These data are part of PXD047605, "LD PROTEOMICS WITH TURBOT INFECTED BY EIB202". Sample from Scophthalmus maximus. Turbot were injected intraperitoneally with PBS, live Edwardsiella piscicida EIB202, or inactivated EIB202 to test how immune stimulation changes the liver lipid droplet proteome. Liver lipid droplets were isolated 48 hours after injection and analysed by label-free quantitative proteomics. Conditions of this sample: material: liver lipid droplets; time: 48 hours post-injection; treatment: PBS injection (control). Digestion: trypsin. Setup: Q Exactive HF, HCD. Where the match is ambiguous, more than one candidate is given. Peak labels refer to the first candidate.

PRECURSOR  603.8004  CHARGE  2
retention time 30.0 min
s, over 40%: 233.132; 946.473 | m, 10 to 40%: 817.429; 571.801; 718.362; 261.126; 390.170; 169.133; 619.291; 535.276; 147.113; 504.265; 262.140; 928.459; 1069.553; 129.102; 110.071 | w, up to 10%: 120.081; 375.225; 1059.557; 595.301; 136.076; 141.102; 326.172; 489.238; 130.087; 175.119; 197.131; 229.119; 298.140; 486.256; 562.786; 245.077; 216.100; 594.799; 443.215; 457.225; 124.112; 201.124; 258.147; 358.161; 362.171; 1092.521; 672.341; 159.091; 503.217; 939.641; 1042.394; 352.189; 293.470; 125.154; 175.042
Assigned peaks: y1-H2O at 129.102, y1-NH3 at 130.087, y1 at 147.113, internal-EV-CO at 201.124, internal-EV at 229.119, a2 at 233.132, internal-DE at 245.077, b2 at 261.126, y2 at 262.140, b3-CH4SO at 326.172, internal-DEI at 358.161, a3 at 362.171, y3 at 375.225, b3 at 390.170, internal-EVVD at 443.215, y4-H2O at 486.256, b4 at 489.238, y4 at 504.265, prec-CH4SO++ at 571.801, prec-H2O++ at 594.799, y5 at 619.291, y6 at 718.362, y7 at 817.429, y8-H2O at 928.459, y8 at 946.473, y9 at 1059.557
Proposed sequence: M[+15.9949]IEVVDEIDK [99%]
Modified residues: oxidation on M1
Elemental formula: C51H87N11O20S
Calculated mass: 1205.5850 Da
Precursor mass error: +1.1 ppm
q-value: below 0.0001
Stretches of unproven order: none